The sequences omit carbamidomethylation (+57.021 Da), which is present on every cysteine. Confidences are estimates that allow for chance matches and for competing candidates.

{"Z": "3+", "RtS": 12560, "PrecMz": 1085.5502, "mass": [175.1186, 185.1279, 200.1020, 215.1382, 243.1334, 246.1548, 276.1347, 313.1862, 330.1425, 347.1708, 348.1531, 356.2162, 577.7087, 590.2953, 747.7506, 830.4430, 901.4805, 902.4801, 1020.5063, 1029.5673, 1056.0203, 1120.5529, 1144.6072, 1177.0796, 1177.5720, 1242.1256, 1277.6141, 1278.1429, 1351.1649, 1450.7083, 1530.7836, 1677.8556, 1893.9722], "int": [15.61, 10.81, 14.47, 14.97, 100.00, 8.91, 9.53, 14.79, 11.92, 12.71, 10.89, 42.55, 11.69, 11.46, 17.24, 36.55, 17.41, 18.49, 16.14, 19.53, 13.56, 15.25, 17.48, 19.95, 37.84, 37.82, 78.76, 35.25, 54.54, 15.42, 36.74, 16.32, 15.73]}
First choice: LELAQFAELEAFSQFASDLDKATQNQLAR - 0.90
PTMs: none
Chemical formula: C144H224N38O48
Calculated mass: 3253.6255 Da
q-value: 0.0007
Neutral mass: 3253.629 Da
Order taken from the database: L1-E2, A4-E8, F12-Q14, A16-D20, T23-L27
Annotated peaks: 243.1334 b2, 356.2162 b3, 1177.5720 b21++, 1530.7836 y14, 830.4430 y7, 1177.0796 y21++, 1029.5673 y9, 902.4801 y8 isotope, 901.4805 y8, 1677.8556 y15, 1020.5063 y18++, 175.1186 y1, 1120.5529 y20++, 215.1382 a2, 313.1862 internal LAQ, 200.1020 internal AQ, 1056.0203 y19++, 347.1708 internal AQF, 330.1425 internal FAE-H2O, 348.1531 internal FAE, 185.1279 internal LA, 276.1347 internal QF, 246.1548 y2

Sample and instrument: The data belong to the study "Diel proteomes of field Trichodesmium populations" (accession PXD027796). Experimental condition: organism: Trichodesmium; material: colonies of mixed morphology; setting: open ocean surface, subtropical Atlantic; extract: SDS protein extract, tryptic digest. Digestion enzyme: trypsin. Mass spectrometer used: Q Exactive HF.